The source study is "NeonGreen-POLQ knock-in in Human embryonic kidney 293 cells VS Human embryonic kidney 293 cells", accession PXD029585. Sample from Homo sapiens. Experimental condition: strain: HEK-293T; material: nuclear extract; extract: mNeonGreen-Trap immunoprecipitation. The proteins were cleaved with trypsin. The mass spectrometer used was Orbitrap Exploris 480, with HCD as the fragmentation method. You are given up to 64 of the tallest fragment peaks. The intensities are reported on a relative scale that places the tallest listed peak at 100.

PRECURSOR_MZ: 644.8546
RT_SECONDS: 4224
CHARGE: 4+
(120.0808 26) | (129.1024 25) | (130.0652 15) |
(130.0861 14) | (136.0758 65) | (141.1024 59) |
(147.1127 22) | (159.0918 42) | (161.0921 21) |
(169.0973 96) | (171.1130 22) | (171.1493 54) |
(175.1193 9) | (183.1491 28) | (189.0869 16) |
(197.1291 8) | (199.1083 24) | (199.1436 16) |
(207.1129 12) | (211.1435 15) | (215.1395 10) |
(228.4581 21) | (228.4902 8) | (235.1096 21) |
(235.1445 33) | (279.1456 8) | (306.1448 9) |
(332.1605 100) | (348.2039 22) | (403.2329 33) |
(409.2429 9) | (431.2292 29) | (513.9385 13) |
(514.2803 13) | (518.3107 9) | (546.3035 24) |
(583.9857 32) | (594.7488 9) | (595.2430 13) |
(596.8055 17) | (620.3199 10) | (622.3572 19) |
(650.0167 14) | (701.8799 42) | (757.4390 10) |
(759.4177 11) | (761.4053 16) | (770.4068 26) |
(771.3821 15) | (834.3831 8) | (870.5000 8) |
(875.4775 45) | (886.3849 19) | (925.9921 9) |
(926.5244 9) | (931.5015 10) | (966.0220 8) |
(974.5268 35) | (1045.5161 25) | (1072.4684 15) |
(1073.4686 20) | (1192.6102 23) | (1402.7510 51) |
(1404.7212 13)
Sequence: VVPAYVPTPIHPIFGGATHSAFGLK
Reliability: 90%
Not ruled out: none close
Molecular formula: C124H186N30O30
Calculated monoisotopic mass: 2575.3951 Da
Intensity explained: 54%
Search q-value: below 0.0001
Measured neutral mass: 2575.389 Da
Order not fixed by the main ion series: P3-V6, P9-I10, P12-I13, F14-G16, A17-T18, S20-L24
Peak annotations: 120.08 Imm-F; 129.10 y1-H2O; 130.09 y1-NH3; 136.08 Imm-Y; 147.11 y1; 171.15 a2; 199.14 b2; 306.14 SAF internal; 332.16 PAY internal; 348.20 PIH internal; 409.24 PTPI internal; 431.23 VPAY internal; 513.94 y15+++; 546.30 PTPIH internal; 583.99 y17+++; 596.81 y12++; 622.36 y6; 650.02 y19+++; 701.88 y14++; 757.44 b14-H2O++; 759.42 y7; 761.41 y15-H2O++; 770.41 y15++; 875.48 y17++; 925.99 y18++; 931.50 y9; 966.02 y19-NH3++; 974.53 y19++; 1192.61 y12; 1402.75 y14